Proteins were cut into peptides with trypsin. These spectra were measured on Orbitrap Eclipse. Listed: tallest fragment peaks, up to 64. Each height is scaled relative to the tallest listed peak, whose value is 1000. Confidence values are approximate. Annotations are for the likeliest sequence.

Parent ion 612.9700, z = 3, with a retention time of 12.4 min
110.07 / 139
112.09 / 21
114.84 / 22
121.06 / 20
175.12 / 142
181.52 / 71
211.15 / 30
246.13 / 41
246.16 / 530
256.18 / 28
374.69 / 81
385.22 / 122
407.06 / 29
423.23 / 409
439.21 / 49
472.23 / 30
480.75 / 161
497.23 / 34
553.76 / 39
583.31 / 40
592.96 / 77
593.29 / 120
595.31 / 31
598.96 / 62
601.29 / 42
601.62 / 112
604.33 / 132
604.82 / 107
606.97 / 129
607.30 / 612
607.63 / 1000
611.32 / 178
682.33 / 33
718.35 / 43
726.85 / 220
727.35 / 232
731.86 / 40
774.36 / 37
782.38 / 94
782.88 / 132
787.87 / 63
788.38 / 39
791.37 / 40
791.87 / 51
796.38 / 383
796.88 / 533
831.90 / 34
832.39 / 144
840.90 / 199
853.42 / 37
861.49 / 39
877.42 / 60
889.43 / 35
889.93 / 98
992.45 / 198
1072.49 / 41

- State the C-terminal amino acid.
  R (arginine).

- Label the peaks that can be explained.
  110.07 -> imm. H, 112.09 -> imm. R-NH3, 175.12 -> y1, 246.16 -> y2, 256.18 -> b2, 374.69 -> b6²⁺, 385.22 -> b3, 423.23 -> y7²⁺, 439.21 -> b7²⁺, 472.23 -> y8-NH3²⁺, 480.75 -> y8²⁺, 606.97 -> p-H2O³⁺, 607.30 -> p-NH3³⁺, 607.63 -> p-NH3³⁺ M+1, 611.32 -> b5, 682.33 -> b11²⁺, 726.85 -> y12²⁺, 727.35 -> y12²⁺ M+1, 731.86 -> b12²⁺, 787.87 -> b13-NH3²⁺, 791.37 -> y13²⁺, 791.87 -> y13²⁺ M+1, 796.38 -> b13²⁺, 796.88 -> b13²⁺ M+1, 831.90 -> b14²⁺, 832.39 -> y14-NH3²⁺, 840.90 -> y14²⁺, 877.42 -> b7, 992.45 -> b8

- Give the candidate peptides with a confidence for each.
  RVEPEHEDNTRVEAR
Confidence: secure

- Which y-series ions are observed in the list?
  y1, y2, y7, y8, y12, y13 and y14.

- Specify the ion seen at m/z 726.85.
  Peak at m/z 726.85, assigned y12²⁺: the last 12 residues (PEHEDNTRVEAR), charge 2+.

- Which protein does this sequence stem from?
  MAG1 (MAG1, S8F4K6), residues 347 to 361.